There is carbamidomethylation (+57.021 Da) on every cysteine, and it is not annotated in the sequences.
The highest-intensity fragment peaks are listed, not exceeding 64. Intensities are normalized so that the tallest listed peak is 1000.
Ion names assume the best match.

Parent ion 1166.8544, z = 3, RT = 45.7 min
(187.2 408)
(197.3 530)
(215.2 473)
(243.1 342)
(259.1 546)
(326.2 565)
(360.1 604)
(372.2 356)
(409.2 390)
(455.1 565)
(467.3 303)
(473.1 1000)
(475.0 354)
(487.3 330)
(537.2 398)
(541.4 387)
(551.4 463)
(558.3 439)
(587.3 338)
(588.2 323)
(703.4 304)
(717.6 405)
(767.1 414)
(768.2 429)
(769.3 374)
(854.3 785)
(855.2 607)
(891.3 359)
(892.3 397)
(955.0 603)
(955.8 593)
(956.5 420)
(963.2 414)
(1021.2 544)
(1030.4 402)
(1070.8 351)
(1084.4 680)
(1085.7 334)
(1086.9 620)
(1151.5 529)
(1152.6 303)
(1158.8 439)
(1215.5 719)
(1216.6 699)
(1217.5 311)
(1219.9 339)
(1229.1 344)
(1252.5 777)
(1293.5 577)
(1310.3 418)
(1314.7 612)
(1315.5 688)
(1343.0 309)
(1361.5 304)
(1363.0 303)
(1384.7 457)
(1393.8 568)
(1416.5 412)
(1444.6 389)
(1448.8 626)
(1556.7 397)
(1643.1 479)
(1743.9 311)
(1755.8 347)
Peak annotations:
- 187.2: a2
- 215.2: b2
- 473.1: b4
- 551.4: y4
- 854.3: y7
- 1084.4: y9
- 1215.5: y10
- 1314.7: y11
- 1556.7: y13
- 1743.9: b15
First choice: LTEELQTVENGYHDNPTLEVMETSSEM[Oxidation]QEK selected as M+1
Est. probability: 35%
Runners-up: LTEELQTVENGYHDNPTLEVMETSSEM[Oxidation]Q[Deamidated]EK, probability 20%; LTEELQTVEN[Deamidated]GYHDNPTLEVMETSSEM[Oxidation]QEK, probability 10%
Observed mass: 3497.541 Da (M+1 peak)

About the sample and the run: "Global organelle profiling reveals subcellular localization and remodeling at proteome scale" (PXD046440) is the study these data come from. The study covers Homo sapiens and Human coronavirus OC43. Experimental condition: strain: HEK293; material: cells. The proteins had been digested by trypsin. Peptides were fragmented with HCD and the spectra were recorded on Orbitrap Fusion Lumos. Fragment tolerance: 0.5 m/z.